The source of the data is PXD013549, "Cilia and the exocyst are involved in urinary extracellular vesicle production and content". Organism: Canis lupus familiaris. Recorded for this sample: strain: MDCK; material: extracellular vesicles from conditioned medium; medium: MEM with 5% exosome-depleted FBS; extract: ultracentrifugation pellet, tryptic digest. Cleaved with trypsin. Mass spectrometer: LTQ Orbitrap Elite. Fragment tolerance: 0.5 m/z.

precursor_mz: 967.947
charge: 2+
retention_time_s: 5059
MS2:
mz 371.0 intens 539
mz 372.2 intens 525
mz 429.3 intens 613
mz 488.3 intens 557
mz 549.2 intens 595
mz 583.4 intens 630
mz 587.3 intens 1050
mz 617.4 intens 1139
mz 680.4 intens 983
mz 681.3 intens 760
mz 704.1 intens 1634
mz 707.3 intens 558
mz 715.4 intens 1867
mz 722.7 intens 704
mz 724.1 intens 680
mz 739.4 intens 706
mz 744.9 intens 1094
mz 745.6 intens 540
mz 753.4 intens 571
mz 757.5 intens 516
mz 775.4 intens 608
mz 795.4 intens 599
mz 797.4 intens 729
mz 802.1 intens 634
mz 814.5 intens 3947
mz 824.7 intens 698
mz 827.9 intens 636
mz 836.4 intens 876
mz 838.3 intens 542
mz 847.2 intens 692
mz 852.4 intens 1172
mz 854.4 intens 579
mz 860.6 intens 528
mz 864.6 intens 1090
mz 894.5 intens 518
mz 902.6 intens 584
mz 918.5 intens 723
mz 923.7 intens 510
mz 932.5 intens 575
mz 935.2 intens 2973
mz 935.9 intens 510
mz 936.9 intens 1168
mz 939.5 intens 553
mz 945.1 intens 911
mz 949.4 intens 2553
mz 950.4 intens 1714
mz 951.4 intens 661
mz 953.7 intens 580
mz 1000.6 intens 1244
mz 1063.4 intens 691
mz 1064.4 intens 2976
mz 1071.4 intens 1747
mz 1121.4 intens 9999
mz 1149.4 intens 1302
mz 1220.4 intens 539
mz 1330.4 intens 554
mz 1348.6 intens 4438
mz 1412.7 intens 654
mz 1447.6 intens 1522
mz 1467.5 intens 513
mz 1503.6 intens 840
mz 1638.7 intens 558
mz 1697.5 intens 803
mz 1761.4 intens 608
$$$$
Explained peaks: y(5) 617.4, y(6) +S 704.1, y(7) +C(+57.02) 864.6, y(8) +A 935.2, y(9) +E 1064.4, y(10) +G 1121.4, y(11) +V 1220.4, y(12) +Q 1348.6, y(13) +V 1447.6, b(4) 488.3, b(5) +V 587.3, b(6) +Q 715.4, b(7) +V 814.5, b(9) +GE 1000.6, b(10) +A 1071.4, y(8)-NH3 918.5, y(12)-H2O 1330.4, b(3)-H2O 371.0, b(7)-NH3 797.4, b(8)-NH3 854.4
Ranking:
* (+57.02)-SPFVVQVGEAC(+57.02)SPNAC(+57.02)R (0.65)
Measured neutral mass: 1933.879 Da